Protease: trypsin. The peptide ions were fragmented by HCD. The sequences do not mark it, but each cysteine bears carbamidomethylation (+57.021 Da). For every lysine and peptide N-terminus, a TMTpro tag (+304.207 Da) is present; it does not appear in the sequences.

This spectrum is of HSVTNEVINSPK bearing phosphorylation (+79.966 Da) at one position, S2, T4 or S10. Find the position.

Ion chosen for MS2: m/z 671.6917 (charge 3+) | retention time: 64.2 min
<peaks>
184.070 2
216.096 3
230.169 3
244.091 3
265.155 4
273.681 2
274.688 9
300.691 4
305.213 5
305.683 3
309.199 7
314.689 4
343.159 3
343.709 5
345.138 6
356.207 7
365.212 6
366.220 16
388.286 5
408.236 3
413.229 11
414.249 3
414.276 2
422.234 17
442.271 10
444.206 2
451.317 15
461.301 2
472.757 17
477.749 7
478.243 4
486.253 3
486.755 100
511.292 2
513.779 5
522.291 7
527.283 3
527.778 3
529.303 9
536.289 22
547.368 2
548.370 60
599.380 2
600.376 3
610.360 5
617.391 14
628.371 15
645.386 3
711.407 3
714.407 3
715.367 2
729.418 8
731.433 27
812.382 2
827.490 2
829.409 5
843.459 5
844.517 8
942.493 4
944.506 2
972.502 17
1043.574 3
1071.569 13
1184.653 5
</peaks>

The site of modification is S10; the peptide is HSVTNEVINS[+79.9663]PK. A fit to b5 2+ at 422.234, b6 2+ at 486.755 and b7 2+ at 536.289 is obtained with S10 and not with T4. The assignment to S10 agrees with b5 2+ at 422.234, b6 2+ at 486.755 and b7 2+ at 536.289, while the assignment to S2 does not.

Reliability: confident, 99%
Fragment annotation: 486.755 [b6 2+] | 548.370 [y2] | 731.433 [y4-H3PO4] | 536.289 [b7 2+] | 422.234 [b5 2+] | 972.502 [b6] | 366.220 [y4-H3PO4 2+] | 451.317 [y1] | 628.371 [b3] | 617.391 [y3-H3PO4] | 1071.569 [b7] | 413.229 [b5-H2O 2+] | 442.271 [b1] | 274.688 [y2 2+] | 529.303 [b2] | 729.418 [b4] | 844.517 [y5-H3PO4] | 356.207 [b4-H2O 2+] | 477.749 [b6-H2O 2+] | 309.199 [y3-H3PO4 2+] | 345.138 [int TNE] | 365.212 [b4 2+] | 1184.653 [b8] | 610.360 [b3-H2O] | 305.213 [cleaved tag] | 829.409 [y4] | 843.459 [b5] | 478.243 [b6-NH3 2+] | 314.689 [b3 2+] | 265.155 [b2 2+] | 942.493 [y5] | 216.096 [int TN] | 244.091 [int NE] | 527.283 [b7-H2O 2+] | 305.683 [b3-H2O 2+] | 600.376 [a3] | 527.778 [b7-NH3 2+] | 1043.574 [a7] | 343.159 [int NEV] | 711.407 [b4-H2O] | 444.206 [int VTNE] | 715.367 [y3] | 812.382 [y4-NH3] | 511.292 [b2-H2O] | 944.506 [a6] | 414.276 [a1]